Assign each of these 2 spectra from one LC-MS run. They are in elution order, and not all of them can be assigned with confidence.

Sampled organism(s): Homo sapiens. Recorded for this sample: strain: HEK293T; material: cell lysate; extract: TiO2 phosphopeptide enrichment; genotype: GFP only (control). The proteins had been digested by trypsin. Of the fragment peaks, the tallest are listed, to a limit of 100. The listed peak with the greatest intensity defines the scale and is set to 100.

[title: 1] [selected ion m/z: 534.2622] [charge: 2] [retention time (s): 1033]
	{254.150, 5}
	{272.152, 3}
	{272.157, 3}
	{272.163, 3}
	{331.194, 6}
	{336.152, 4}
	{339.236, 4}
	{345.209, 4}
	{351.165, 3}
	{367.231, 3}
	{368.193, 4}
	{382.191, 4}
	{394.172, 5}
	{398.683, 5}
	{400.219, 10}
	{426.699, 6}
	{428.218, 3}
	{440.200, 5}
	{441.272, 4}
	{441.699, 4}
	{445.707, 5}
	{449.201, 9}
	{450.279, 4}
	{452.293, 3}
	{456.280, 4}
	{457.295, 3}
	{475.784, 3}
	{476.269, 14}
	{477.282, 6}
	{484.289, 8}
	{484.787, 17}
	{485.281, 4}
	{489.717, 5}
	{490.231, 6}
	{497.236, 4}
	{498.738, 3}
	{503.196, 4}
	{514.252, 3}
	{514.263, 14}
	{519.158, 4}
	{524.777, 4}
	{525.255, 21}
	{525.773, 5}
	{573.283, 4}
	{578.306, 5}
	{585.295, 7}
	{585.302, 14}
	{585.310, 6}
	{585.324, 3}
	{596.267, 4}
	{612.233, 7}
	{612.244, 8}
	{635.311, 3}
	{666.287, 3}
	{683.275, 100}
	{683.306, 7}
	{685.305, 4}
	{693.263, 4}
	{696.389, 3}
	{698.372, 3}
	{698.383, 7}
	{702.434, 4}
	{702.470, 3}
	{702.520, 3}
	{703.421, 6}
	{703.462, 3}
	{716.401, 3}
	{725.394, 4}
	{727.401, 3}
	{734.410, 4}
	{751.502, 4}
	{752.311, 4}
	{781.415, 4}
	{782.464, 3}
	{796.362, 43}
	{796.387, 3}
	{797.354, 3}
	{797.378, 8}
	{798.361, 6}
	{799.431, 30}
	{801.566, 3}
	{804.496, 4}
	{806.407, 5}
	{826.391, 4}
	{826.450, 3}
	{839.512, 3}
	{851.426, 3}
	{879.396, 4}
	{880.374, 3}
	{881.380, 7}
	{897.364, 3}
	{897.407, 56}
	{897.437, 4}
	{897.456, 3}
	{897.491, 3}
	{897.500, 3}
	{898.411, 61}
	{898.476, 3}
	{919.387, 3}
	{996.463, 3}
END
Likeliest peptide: AVTIANS(ph)PSK
Conf.: 95%
Also possible: none close
Monoisotopic mass: 1066.5060 Da
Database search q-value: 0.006
Fragment annotation:
| m/z | ion |
|---|---|
| 254.15 | b3-H2O |
| 272.16 | b3 |
| 331.19 | y3 |
| 367.23 | b4-H2O |
| 398.68 | y7(2+) |
| 400.22 | y4-H3PO4 |
| 440.20 | y8-H2O(2+) |
| 449.20 | y8(2+) |
| 456.28 | b5 |
| 485.28 | parent-H3PO4(2+) |
| 490.23 | y9-NH3(2+) |
| 498.74 | y9(2+) |
| 514.26 | y5-H3PO4 |
| 525.26 | parent-H2O(2+) |
| 585.30 | y6-H3PO4 |
| 612.24 | y5 |
| 683.28 | y6 |
| 698.38 | y7-H3PO4 |
| 796.36 | y7 |
| 799.43 | y8-H3PO4 |
| 879.40 | y8-H2O |
| 880.37 | y8-NH3 |
| 897.41 | y8 |
| 996.46 | y9 |

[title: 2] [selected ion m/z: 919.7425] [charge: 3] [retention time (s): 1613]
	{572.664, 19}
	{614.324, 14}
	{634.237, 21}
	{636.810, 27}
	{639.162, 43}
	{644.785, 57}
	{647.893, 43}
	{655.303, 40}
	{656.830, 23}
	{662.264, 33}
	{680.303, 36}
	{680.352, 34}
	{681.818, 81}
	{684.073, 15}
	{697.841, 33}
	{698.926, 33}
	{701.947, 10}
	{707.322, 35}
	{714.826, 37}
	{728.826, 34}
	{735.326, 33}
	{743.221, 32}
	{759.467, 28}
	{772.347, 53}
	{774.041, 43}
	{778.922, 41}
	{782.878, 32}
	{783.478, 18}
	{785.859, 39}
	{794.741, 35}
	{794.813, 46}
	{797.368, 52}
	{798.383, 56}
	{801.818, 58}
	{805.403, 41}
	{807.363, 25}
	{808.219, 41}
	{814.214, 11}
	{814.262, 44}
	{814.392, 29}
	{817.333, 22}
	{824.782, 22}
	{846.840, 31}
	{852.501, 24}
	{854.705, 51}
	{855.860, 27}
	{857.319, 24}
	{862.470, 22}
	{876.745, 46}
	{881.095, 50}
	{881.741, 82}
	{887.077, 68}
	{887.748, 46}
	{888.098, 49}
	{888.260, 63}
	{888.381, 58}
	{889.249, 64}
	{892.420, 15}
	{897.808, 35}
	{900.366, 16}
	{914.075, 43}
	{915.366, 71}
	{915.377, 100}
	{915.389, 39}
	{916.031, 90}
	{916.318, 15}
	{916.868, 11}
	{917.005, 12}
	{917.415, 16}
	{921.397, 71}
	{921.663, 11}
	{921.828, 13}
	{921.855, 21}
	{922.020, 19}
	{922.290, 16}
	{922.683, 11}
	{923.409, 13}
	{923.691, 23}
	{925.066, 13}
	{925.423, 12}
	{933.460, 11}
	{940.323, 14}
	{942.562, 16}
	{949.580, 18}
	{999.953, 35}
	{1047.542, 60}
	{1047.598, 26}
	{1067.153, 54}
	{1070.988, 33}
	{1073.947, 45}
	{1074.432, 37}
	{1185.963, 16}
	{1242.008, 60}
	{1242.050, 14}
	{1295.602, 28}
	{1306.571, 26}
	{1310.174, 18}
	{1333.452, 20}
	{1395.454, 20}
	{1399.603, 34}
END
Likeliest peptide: no peptide assigned